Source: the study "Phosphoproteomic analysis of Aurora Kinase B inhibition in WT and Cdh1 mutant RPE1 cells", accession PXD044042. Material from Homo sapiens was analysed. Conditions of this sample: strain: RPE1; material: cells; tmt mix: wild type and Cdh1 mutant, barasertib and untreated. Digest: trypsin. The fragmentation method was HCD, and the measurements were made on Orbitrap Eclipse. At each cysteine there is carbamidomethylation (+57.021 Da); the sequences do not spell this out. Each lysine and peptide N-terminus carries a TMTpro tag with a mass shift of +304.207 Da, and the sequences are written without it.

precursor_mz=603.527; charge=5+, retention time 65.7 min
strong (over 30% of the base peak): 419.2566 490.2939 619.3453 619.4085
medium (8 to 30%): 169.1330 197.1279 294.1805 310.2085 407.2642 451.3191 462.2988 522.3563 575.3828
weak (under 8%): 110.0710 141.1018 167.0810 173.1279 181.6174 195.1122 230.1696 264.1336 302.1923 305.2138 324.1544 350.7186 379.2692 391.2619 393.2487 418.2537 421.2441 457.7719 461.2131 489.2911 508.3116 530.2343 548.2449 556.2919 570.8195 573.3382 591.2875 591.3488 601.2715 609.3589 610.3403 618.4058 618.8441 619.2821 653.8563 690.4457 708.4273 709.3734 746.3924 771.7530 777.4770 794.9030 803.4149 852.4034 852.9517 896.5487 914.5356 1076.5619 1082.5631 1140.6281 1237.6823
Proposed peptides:
1) NALPPVLTTVNGQS(+79.97)PPEHSAPAK	confident, 99%
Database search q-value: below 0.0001
Protein's organism: Homo sapiens
Observed mass: 3012.599 Da
Residues whose order the peaks leave open: L3-V6, L7-V10, N11-S14, P16-E17
Annotated peaks: 451.3191 (y1), 522.3563 (y2), 619.4085 (y3), 310.2085 (y3++), 690.4457 (y4), 777.4770 (y5), 914.5356 (y6), 457.7719 (y6++), 1140.6281 (y8), 570.8195 (y8++), 1237.6823 (y9), 619.3453 (y9++), 852.4034 (y13++), 419.2566 (b1), 490.2939 (b2), 896.5487 (b6), 610.3403 (y9-H2O++), 653.8563 (y10-H3PO4++), 746.3924 (y12-H3PO4++), 803.4149 (y13-H3PO4++), 852.9517 (y14-H3PO4++), 391.2619 (a1), 462.2988 (a2), 575.3828 (a3), 169.1330 (internal PV-CO), 195.1122 (internal PP), 197.1279 (internal PV), 294.1805 (internal PPV), 324.1544 (internal PPE), 407.2642 (internal LPPV), 461.2131 (internal PPEH), 508.3116 (internal PPVLT), 548.2449 (internal PPEHS), 609.3589 (internal PPVLTT), 619.2821 (internal PPEHSA), 110.0710 (immonium H), 305.2138 (whole tag)